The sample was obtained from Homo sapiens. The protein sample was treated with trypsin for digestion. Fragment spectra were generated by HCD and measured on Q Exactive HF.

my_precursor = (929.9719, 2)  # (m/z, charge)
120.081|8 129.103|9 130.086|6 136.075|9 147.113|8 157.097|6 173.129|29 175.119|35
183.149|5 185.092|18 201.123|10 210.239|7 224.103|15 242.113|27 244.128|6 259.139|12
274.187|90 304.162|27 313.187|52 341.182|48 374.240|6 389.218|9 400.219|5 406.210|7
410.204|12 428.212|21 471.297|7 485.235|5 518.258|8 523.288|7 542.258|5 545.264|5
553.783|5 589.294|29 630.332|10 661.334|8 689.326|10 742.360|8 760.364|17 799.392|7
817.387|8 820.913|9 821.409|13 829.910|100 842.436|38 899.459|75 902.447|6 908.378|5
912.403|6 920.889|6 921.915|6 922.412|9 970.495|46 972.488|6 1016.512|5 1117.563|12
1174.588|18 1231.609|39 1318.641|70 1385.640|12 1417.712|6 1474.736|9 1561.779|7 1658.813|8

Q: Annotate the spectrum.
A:
y18++	829.910
y2	274.187
y9	899.459
y14	1318.641
internal-PSGV	341.182
y10	970.495
y13	1231.609
y8	842.436
y1	175.119
y5	589.294
a2	173.129
internal-PSG	242.113
internal-PSGVS	428.212
internal-PS	185.092
y12	1174.588
internal-PSG-H2O	224.103
y11	1117.563
b2	201.123
y3	389.218
internal-GV-CO	129.103
y16	1474.736
y4	518.258
y18	1658.813
imm(F)	120.081
b6-H2O	523.288
y15	1417.712
internal-GV	157.097
internal-SGV	244.128
internal-PSGVSG	485.235

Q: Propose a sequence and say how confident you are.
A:
1. SIPSGVSGGFAGPGVAEDVR, 99%